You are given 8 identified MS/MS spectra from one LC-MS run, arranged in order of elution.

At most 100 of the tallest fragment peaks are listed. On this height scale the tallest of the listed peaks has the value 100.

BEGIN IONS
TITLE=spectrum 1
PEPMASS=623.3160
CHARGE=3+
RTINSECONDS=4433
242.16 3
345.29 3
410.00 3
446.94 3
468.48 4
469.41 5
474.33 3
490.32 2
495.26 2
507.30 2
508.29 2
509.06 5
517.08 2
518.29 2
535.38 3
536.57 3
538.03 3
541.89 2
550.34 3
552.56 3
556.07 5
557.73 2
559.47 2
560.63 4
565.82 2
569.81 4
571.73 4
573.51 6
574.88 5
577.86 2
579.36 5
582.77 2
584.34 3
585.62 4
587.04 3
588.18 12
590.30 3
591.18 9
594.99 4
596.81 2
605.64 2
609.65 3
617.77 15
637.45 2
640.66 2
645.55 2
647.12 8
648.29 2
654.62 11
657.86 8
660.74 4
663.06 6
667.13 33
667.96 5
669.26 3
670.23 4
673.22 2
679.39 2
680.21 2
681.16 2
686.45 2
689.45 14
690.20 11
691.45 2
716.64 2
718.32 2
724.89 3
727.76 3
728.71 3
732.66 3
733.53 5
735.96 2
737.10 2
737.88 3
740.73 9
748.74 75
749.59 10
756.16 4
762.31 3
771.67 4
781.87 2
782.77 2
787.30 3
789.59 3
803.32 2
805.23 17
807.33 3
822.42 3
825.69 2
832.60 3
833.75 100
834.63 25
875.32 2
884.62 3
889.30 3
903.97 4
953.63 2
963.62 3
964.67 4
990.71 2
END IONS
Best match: TTGLYVNSMLAGEEARR
Confidence: secure, 99%
Fragment ions:
y(12)²⁺: 667.13
y(13)²⁺: 748.74
y(14)²⁺: 805.23
y(15)²⁺: 833.75

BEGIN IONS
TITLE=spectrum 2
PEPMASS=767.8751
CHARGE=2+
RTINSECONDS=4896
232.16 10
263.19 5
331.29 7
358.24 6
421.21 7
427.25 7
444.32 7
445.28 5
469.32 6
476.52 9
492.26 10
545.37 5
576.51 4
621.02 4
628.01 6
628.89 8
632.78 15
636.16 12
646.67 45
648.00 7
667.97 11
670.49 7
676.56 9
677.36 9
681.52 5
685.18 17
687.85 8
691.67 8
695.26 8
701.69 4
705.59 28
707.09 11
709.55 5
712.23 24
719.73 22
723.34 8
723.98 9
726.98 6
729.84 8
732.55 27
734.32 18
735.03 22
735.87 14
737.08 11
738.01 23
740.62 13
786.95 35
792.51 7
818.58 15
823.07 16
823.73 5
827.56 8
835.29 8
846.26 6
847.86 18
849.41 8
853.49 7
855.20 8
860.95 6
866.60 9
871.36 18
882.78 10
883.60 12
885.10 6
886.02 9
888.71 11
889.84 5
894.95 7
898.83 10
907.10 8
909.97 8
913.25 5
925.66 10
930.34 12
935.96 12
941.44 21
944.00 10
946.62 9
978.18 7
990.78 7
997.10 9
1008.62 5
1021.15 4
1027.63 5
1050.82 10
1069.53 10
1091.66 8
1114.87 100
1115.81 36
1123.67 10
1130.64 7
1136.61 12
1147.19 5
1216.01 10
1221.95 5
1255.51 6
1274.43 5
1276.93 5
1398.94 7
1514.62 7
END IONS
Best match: M[+15.9949]DGTPEEITTLVGR
Confidence: secure, 99%
Fragment ions:
y(2): 232.16
b(2): 263.19
y(3): 331.29
b(4): 421.21
y(4)-NH3: 427.25
y(4): 444.32
y(5): 545.37
y(6): 646.67
b(8)-H2O: 871.36
y(8): 888.71
y(8)+i: 889.84
y(10): 1114.87
y(10)+i: 1115.81

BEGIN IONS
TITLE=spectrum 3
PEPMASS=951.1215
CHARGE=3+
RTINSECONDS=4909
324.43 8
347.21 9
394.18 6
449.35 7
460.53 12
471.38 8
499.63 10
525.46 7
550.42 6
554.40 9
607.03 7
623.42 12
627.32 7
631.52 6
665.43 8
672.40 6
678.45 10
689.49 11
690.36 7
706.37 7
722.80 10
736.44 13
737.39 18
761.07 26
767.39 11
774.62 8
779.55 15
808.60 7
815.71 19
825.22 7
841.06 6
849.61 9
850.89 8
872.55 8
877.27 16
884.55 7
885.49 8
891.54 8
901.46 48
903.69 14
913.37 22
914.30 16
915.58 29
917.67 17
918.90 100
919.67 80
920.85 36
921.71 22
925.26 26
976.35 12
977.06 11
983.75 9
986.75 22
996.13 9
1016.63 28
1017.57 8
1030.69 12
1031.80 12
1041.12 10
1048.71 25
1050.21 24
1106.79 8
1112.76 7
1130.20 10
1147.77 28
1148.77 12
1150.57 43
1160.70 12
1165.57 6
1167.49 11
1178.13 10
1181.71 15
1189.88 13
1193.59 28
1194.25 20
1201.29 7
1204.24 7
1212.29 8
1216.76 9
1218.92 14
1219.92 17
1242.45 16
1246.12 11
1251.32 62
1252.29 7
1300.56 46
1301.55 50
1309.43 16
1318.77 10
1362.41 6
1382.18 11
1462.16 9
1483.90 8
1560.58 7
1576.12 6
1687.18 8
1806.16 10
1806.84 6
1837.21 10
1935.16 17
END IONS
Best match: DHVDSSLFDPYDELAVEPSHVHKSK
Confidence: secure, 99%
Fragment ions:
b(4)-H2O: 449.35
y(8)²⁺: 460.53
b(5): 554.40
b(6)-H2O: 623.42
b(7)-H2O: 736.44
b(13)²⁺: 761.07
b(14)-H2O²⁺: 808.60
b(8)-NH3: 884.55
b(8): 901.46
y(16)²⁺: 918.90
y(8): 919.67
y(8)+i: 920.85
y(17)²⁺: 976.35
b(9): 1016.63
b(9)+i: 1017.57
y(9)-H2O: 1030.69
y(9): 1048.71
y(10): 1147.77
y(10)+i: 1148.77
y(21)²⁺: 1193.59
y(11): 1218.92
y(23)²⁺: 1300.56
y(14): 1576.12

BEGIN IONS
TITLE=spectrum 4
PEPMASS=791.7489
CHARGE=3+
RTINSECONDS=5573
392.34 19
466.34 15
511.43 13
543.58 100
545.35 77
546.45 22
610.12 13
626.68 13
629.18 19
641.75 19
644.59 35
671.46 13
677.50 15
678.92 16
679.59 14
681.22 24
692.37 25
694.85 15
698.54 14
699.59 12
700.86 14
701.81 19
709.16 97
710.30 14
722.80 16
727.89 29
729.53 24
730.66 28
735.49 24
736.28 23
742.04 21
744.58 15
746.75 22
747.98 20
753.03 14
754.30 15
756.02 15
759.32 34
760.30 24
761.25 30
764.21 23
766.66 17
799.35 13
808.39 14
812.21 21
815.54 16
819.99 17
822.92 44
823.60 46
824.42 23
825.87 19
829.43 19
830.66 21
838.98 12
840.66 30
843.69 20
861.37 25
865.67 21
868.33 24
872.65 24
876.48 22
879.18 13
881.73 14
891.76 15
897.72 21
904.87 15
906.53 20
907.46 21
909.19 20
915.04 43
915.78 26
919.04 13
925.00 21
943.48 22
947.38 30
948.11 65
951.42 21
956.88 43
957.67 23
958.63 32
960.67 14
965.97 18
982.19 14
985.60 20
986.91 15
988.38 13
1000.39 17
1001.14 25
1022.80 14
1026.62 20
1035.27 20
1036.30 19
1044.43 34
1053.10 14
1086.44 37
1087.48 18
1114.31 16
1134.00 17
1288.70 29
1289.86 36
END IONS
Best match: RLGSLSDLDESDLGRVDAVSIR
Confidence: probable, 90%
Fragment ions:
y(10)²⁺ or b(10)²⁺: 543.58
y(5): 545.35
y(5)+i: 546.45
y(12)²⁺ or b(12)²⁺: 644.59
y(13)²⁺: 709.16
y(7): 759.32
y(14)²⁺: 766.66
y(15)²⁺: 822.92
b(17)²⁺: 915.04
b(10): 1086.44
b(10)+i: 1087.48
b(12): 1288.70

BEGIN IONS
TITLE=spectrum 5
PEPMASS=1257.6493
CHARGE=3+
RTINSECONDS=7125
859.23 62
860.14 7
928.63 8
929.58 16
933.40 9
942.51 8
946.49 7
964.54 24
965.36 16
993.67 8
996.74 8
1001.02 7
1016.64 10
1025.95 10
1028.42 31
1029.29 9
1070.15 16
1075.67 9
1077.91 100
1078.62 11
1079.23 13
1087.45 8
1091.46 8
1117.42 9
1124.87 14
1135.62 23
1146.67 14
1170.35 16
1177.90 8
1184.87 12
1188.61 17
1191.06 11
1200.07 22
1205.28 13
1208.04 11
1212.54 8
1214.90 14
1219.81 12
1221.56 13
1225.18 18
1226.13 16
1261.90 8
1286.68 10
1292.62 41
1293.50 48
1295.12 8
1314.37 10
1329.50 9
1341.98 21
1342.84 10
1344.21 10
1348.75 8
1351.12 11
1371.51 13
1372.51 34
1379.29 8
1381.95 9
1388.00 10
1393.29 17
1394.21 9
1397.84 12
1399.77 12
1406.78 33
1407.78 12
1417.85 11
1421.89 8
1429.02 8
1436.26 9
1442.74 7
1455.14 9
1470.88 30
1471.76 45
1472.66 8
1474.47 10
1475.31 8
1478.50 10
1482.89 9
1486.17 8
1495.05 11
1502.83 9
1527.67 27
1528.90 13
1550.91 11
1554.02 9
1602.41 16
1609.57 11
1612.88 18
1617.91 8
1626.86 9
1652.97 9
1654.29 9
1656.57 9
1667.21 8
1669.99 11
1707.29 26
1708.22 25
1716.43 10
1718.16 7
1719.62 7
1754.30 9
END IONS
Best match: SLAEM[+15.9949]GLIEKVGEEDVGAPIPANVYALTAEGERVAR
Confidence: probable, 90%
Fragment ions:
b(16)²⁺ or y(16)²⁺: 859.23
b(9)-H2O: 942.51
y(20)²⁺ or b(20)²⁺: 1028.42
y(21)²⁺: 1077.91
y(25)²⁺: 1292.62
b(28)²⁺: 1442.74
y(28)²⁺: 1470.88
b(29)²⁺: 1478.50
b(14): 1502.83
b(15): 1617.91

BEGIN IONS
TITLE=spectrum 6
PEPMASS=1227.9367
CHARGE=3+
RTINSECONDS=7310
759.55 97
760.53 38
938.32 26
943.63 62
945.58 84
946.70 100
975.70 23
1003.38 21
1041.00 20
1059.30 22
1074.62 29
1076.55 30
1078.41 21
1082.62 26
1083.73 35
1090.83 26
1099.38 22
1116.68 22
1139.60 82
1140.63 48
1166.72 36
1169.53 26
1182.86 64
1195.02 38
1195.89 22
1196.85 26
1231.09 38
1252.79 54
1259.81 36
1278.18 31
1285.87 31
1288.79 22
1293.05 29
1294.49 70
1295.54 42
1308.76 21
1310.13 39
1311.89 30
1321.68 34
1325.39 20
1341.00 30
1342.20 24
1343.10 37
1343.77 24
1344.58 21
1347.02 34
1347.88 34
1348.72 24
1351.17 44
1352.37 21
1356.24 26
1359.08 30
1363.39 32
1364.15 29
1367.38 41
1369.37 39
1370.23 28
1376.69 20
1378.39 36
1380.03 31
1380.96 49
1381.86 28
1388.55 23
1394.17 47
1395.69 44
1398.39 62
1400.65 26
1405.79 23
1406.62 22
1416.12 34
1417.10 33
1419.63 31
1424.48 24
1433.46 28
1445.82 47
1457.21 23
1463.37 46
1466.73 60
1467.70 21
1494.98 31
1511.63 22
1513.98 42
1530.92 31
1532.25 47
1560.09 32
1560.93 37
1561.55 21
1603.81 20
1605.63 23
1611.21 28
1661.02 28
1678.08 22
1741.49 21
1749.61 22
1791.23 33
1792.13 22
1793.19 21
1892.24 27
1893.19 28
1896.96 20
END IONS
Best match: VSFETGMTELGGHALFLGPEDIQLGHGEPLSDTAR
Confidence: probable, 90%
Fragment ions:
y(7): 759.55
y(7)+i: 760.53
y(9): 945.58
y(18)²⁺: 946.70
y(19)²⁺: 1003.38
y(20)²⁺: 1076.55
y(10): 1082.62
y(11): 1139.60
y(11)+i: 1140.63
y(12): 1252.79
y(25)²⁺: 1294.49
y(26)²⁺: 1351.17
b(26)²⁺: 1369.37
y(13): 1380.96
y(13)+i: 1381.86
b(15): 1530.92
y(30)²⁺: 1560.09
b(31)²⁺: 1611.21

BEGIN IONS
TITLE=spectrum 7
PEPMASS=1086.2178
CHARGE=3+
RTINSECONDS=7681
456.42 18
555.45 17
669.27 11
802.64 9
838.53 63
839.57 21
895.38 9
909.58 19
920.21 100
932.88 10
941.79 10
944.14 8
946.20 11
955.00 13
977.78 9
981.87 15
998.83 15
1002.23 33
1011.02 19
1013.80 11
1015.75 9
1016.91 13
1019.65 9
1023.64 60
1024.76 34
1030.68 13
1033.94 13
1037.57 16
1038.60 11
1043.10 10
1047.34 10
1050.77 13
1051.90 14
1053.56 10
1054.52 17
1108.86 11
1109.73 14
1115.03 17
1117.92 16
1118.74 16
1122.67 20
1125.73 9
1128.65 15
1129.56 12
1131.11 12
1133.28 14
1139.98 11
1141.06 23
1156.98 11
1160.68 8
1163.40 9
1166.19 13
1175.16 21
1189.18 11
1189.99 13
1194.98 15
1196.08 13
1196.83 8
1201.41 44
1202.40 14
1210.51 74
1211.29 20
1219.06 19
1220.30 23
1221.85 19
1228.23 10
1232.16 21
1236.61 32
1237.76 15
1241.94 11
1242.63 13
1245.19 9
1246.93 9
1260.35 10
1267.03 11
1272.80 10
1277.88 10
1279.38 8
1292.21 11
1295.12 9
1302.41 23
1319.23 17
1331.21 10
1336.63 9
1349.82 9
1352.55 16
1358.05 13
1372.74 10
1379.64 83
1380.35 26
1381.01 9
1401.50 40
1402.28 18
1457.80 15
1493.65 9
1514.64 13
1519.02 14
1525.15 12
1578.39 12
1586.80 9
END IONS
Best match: ALTERVFGTDVFDEVDLLNVNAPADVPSPR
Confidence: probable, 90%
Fragment ions:
y(4): 456.42
y(5): 555.45
y(8): 838.53
y(8)+i: 839.57
y(9): 909.58
b(18)-H2O²⁺: 1002.23
b(18)²⁺: 1011.02
y(10): 1023.64
y(10)+i: 1024.76
b(20)²⁺: 1117.92
y(11): 1122.67
b(22)-H2O²⁺: 1201.41
b(22)²⁺: 1210.51
y(12): 1236.61
y(12)+i: 1237.76
y(13): 1349.82
b(26)²⁺: 1401.50

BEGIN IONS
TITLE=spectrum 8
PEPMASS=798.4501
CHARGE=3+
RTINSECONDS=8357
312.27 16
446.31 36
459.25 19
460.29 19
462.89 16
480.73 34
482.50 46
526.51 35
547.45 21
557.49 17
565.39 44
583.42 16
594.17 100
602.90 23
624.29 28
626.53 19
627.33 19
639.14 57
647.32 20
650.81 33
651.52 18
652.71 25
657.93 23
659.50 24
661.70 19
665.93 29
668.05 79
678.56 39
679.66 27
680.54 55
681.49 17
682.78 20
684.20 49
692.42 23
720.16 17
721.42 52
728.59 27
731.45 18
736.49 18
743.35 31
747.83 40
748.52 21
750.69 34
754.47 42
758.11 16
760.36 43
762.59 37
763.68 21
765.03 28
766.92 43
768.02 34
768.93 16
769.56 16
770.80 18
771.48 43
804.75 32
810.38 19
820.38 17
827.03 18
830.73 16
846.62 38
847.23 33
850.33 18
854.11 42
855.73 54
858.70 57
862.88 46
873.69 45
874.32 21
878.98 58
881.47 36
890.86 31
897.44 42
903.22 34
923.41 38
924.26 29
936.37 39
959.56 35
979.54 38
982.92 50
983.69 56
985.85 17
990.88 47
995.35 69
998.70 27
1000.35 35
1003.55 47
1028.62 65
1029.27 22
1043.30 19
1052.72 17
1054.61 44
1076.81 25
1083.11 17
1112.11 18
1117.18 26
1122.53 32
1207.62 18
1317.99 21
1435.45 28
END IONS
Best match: [+42.0106]-SSIELTSSQKTILTALINLYR
Confidence: probable, 95%
Fragment ions:
b(3)-H2O: 312.27
b(4): 459.25
y(4)-H2O: 547.45
y(4): 565.39
b(11)²⁺: 602.90
b(12)²⁺: 659.50
y(5): 678.56
b(7): 760.36
b(16)²⁺: 858.70
b(19)²⁺: 1028.62
y(9): 1076.81

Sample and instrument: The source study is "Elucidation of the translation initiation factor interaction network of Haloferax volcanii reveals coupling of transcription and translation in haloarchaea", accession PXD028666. Species sampled: Haloferax volcanii. The study maps the protein-protein interaction network of archaeal translation initiation factors and RNA polymerase subunits in Haloferax volcanii. N-terminally His6-tagged baits were overproduced in deletion or wild-type strains, affinity isolated under high salt, and co-isolated proteins identified by LC-MS/MS, with DHFR-overproducing and empty-vector strains as negative controls, in three biological replicates. Conditions of this sample: material: cytoplasmic extract, nickel affinity eluate; extract: His6-tag co-affinity isolation, tryptic digest. Proteins were subjected to digestion with trypsin. Instrument and fragmentation method: LTQ Orbitrap Velos, CID. The fragment scans are low resolution (about ±0.5 m/z).